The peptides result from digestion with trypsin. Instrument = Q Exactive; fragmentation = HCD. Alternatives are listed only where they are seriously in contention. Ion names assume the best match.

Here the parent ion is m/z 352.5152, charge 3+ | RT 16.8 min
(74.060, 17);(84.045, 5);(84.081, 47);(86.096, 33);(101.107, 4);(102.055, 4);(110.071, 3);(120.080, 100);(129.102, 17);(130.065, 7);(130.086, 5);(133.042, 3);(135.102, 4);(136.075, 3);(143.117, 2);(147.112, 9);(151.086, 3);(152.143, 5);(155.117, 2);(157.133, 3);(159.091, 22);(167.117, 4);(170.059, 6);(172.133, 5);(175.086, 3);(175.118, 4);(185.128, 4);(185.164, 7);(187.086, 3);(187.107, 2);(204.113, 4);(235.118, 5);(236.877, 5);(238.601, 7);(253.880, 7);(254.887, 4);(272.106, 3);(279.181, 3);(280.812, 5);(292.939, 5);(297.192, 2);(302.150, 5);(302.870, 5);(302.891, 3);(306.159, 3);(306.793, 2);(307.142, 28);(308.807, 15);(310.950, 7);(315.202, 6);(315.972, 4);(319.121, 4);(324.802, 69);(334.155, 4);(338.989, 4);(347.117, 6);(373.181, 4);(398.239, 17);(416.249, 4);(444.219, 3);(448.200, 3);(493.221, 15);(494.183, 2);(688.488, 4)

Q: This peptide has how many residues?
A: 8 amino acid residues.

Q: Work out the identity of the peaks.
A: 147.11: y1, 74.06: y1²⁺, 307.14: y2, 493.22: y3, 315.20: b3, 416.25: b4, 129.10: y1-H2O, 130.09: y1-NH3, 238.60: y3-NH3²⁺, 297.19: b3-H2O, 398.24: b4-H2O, 101.11: a1, 494.18: internal FWC[Carbamidomethyl], 84.08: immonium K-NH3, 120.08: immonium F, 133.04: immonium C(cam), 159.09: immonium W

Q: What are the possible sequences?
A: KSVTFWC[Carbamidomethyl]K
Match confidence: 0.98
Competing matches: none

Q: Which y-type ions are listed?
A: y1, y2 and y3.

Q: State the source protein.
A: Titin (Ttn, A2ASS6), residues 14538 to 14545.

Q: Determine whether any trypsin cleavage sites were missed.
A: No cut occurred after K1, so the count is 1.